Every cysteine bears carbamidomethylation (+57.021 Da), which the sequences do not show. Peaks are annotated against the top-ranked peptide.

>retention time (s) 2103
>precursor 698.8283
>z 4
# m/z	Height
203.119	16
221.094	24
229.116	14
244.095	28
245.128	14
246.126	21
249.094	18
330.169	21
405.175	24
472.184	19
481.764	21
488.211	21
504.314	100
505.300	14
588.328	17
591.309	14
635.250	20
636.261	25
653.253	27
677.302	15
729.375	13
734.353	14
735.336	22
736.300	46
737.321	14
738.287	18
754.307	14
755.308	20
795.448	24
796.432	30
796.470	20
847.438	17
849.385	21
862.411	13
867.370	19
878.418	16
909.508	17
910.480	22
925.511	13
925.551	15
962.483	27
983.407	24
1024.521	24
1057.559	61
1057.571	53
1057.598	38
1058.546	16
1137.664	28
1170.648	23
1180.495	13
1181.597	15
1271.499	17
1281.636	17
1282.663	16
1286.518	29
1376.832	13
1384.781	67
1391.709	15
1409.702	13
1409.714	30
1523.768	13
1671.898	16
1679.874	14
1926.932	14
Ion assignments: 221.094 [a2]; 249.094 [b2]; 405.175 [int PSGY]; 472.184 [b5-H2O]; 504.314 [y4]; 635.250 [b6-H2O]; 653.253 [b6]; 736.300 [b7-H2O]; 754.307 [b7]; 795.448 [y7]; 849.385 [b8-H2O]; 909.508 [y8]; 1024.521 [y9]; 1281.636 [y12]; 1391.709 [y13-H2O]; 1409.714 [y13]
Candidates, best first:
#1 M(+15.99)TPSGYTLDQCIQTGVDNPGHPFIK (good, 90%)
Modified residues: oxidation on M1
Mass error: -3.7 ppm
Source protein: Creatine kinase S-type, mitochondrial (Ckmt2, Q6P8J7)
Organism: Mus musculus
Observed mass: 2791.284 Da
Residues the ladder does not order: M1-T2, P3-Y6, L8-I12, T14-V16, P19-H21, P22-K25

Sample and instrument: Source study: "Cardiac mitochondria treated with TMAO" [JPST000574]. organism=Mus musculus. Recorded for this sample: run type: fraction series; material: cardiac mitochondria; extract: SDS-PAGE in-gel tryptic digest. The proteins underwent trypsin digestion. MS instrument: TripleTOF 5600.